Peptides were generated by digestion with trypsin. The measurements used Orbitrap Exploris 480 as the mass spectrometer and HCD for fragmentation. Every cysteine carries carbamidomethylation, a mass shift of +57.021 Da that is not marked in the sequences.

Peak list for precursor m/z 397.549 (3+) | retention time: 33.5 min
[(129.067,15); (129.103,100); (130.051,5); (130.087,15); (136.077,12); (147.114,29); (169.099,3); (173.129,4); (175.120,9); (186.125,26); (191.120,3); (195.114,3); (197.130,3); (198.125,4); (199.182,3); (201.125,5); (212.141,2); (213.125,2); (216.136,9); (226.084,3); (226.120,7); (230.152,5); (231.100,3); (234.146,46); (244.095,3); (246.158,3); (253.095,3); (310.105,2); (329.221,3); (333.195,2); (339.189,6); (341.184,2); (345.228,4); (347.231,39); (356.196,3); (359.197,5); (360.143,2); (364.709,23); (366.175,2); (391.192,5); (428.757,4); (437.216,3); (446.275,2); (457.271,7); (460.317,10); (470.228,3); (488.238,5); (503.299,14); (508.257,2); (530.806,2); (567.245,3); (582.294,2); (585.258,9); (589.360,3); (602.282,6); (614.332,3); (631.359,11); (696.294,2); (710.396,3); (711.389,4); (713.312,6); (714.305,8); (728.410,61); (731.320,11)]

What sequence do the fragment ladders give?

Precursor (3+) at m/z 397.549: neutral mass 1189.625 Da.

y ions: C-terminus first, starting mass water plus a proton (19.018):
y1 147.114: +128.096 = K
y2 234.146: +87.032 = S
y3 347.231: +113.085 = L/I
y4 460.317: +113.086 = L/I
y5 589.360: +129.043 = E
Final y -> MH+: 601.27 = residues left unassigned

Take a proton (1.007) as the start and read the b series from the N-terminus:
b2 230.152: +229.145 = a gap (could be K + T, in either order)
b3 359.197: +129.045 = E
b4 488.238: +129.041 = E
b5 602.282: +114.044 = N
b6 731.320: +129.038 = E

What the steps support is [229.145 Da]EENELLSK; they leave the rest open. L = Leu or Ile.

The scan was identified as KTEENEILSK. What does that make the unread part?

229.145 Da is KT, whose residues add up to 229.143.
The peptide's calculated mass is 1189.619 Da.

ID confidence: 99%
Interpreted peaks:
147.114	y1 +K
234.146	y2 +S
347.231	y3 +L
460.317	y4 +I
589.360	y5 +E
230.152	b2 +KT
359.197	b3 +E
488.238	b4 +E
602.282	b5 +N
731.320	b6 +E
129.103	y1-H2O
130.087	y1-NH3
216.136	y2-H2O
329.221	y3-H2O
212.141	b2-H2O
213.125	b2-NH3
341.184	b3-H2O
470.228	b4-H2O
585.258	b5-NH3
713.312	b6-H2O
714.305	b6-NH3
360.143	int TEE
Probable co-eluting peptide: GAFGKPQGTVAR (3+, m/z 396.89): b2 129.067, y1 175.120, y2 246.158, y3 345.228, y4 446.275, y5 503.299, y6 631.359, y7 728.410